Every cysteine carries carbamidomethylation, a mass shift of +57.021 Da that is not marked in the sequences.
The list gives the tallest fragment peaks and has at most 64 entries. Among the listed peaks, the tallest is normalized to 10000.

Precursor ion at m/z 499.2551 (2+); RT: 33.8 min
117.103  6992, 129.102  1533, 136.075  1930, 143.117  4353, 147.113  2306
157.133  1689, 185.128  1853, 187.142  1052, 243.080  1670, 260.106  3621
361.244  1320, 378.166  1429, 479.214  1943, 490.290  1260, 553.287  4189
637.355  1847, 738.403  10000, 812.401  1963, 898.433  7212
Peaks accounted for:
738.403 → y(6)+
898.433 → y(7)+
260.106 → b(2)+
147.113 → y(1)+
479.214 → int. TFET
637.355 → y(5)+
129.102 → y(1)-H2O+
378.166 → int. TFE
361.244 → y(3)+
490.290 → y(4)+
Candidate sequences:
1. VCTFETIK [firm, 99%]
Modifications: only the fixed ones
Chemical formula: C44H72N10O14S
Intensity explained: 56%
Cleavages seen: 6 of 7
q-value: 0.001
Neutral mass: 996.496 Da
Order taken from the database: T6-I7

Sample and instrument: The sample: organism: Medusavirus; material: purified virus particles; extract: whole virion proteins, tryptic digest; genome: AP018495. The sample was digested using trypsin. The measurements were made on Q Exactive Plus.